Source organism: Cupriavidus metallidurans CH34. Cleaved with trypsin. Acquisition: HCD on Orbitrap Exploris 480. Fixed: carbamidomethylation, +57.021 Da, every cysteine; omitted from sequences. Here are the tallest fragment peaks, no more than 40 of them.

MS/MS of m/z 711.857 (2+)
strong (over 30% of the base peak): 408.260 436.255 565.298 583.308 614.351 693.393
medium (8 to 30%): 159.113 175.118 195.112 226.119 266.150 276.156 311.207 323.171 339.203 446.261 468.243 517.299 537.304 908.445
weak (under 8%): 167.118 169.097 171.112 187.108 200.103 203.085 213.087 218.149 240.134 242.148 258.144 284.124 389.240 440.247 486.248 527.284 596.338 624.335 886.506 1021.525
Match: MAAQLPGYTLSDR
Confidence: toss-up
Neutral mass: 1421.699 Da
Explained peaks:
175.118	y1
908.445	y8
1021.525	y9
203.085	b2